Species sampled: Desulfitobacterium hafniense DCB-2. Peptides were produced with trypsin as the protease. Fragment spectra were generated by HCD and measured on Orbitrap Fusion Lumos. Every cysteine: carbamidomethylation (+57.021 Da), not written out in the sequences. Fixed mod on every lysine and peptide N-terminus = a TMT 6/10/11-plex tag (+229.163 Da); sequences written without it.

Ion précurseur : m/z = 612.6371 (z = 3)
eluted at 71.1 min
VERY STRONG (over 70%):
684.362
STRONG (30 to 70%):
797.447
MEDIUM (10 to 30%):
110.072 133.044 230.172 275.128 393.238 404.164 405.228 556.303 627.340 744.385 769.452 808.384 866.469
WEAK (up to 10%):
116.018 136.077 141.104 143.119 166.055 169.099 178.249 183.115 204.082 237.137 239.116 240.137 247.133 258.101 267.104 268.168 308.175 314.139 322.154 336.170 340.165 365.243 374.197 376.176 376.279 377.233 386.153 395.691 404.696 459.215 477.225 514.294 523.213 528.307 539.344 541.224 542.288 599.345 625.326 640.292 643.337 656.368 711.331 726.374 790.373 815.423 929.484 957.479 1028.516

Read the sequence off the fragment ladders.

From precursor m/z 612.6371 and charge 3+, the neutral mass comes to 1834.889 Da.

y series, read from the C-terminus, starting from water plus a proton (19.018):
y1 166.055: +147.037 = M(+15.99)
y2 267.104: +101.049 = T
y3 404.164: +137.060 = H
y4 541.224: +137.060 = H
y5 640.292: +99.068 = V
y6 711.331: +71.039 = A
y7 808.384: +97.053 = P
From the last y ion to the whole peptide (MH+): 1027.51 = an unresolved gap

b series, read from the N-terminus, starting from a proton (1.007):
b1 393.238: +392.231 = Y with the terminal +229.16
b2 556.303: +163.065 = Y
b3 627.340: +71.037 = A
b4 684.362: +57.022 = G
b5 797.447: +113.085 = L/I
b6 957.479: +160.032 = C(+57.02)
b7 1028.516: +71.037 = A

The peptide in the match is YYAGLCAPAVHHTM(+15.99), at 1834.870 Da by calculation. Telling L from I takes more than these masses.

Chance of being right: 99%
Fragment assignments: 110.072 -> imm H | 133.044 -> imm C(cam) | 136.077 -> imm Y | 141.104 -> int AP-CO | 166.055 -> y1 | 169.099 -> int AP | 230.172 -> intact tag | 237.137 -> int VH | 239.116 -> int HT | 240.137 -> int APA | 247.133 -> int HH-CO | 267.104 -> y2 | 268.168 -> int PAV | 275.128 -> int HH | 308.175 -> int AVH | 340.165 -> y3-CH4SO | 365.243 -> a1 | 374.197 -> int VHH | 376.176 -> int HHT | 386.153 -> y3-H2O | 393.238 -> b1 | 395.691 -> y7-H2O^2 | 404.164 -> y3 | 404.696 -> y7^2 | 405.228 -> int PAVH | 477.225 -> y4-CH4SO | 523.213 -> y4-H2O | 528.307 -> a2 | 541.224 -> y4 | 542.288 -> int PAVHH | 556.303 -> b2 | 599.345 -> a3 | 627.340 -> b3 | 640.292 -> y5 | 643.337 -> int PAVHHT | 656.368 -> a4 | 684.362 -> b4 | 711.331 -> y6 | 744.385 -> y7-CH4SO | 769.452 -> a5 | 790.373 -> y7-H2O | 797.447 -> b5 | 808.384 -> y7 | 815.423 -> y8-CH4SO | 929.484 -> a6 | 957.479 -> b6 | 1028.516 -> b7